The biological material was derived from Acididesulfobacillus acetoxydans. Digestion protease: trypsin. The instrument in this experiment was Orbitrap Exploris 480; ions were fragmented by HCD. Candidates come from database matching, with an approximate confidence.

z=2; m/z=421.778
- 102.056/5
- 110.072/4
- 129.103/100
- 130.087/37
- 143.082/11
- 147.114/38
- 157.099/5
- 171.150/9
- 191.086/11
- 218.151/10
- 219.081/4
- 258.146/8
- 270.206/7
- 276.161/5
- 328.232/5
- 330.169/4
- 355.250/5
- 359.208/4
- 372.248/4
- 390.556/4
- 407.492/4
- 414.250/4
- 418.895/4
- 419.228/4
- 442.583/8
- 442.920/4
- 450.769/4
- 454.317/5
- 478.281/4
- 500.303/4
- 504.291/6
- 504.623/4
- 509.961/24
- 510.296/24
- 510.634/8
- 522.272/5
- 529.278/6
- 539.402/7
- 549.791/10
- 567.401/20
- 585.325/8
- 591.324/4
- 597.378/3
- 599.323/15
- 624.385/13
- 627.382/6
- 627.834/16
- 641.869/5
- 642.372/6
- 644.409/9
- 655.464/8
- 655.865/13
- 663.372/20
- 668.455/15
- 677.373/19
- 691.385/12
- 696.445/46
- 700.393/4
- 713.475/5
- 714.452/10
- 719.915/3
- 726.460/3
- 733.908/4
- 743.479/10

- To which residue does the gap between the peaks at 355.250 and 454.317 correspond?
  Observed difference: 99.067. Matching residue: valine (V). Residue mass: 99.068.

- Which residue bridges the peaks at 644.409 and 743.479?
  The residue matching the gap of 99.070 is valine (V), residue mass 99.068.

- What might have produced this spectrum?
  {"VVRVLEK": "confident, 99%"}

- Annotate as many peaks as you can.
  129.103: y1-H2O+
696.445: b6+
147.114: y1+
130.087: y1-NH3+
567.401: b5+
743.479: y6+
644.409: y5+
171.150: a2+
258.146: y2-H2O+
539.402: a5+
627.382: y5-NH3+
355.250: b3+
102.056: imm E
454.317: b4+
276.161: y2+
372.248: y6++
726.460: y6-NH3+